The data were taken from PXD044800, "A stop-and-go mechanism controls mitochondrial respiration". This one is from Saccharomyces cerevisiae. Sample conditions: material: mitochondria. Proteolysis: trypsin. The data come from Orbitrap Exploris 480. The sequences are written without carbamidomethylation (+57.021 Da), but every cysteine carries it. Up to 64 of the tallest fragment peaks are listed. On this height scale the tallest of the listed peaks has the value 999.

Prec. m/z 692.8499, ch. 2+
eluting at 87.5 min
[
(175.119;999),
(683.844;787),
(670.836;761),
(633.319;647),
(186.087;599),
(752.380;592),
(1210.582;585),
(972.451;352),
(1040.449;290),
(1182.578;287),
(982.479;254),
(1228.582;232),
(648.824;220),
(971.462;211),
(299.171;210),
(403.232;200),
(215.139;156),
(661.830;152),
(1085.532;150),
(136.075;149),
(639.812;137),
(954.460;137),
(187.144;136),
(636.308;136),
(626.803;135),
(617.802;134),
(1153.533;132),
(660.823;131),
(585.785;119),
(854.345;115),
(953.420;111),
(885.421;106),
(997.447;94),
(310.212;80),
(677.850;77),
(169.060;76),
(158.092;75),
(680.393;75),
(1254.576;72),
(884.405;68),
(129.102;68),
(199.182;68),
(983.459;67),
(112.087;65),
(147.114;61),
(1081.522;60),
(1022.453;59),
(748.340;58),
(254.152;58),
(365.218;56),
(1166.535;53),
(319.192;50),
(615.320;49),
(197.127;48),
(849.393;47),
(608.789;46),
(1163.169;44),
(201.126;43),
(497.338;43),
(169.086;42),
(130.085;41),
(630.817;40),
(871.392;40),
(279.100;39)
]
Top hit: no reliable match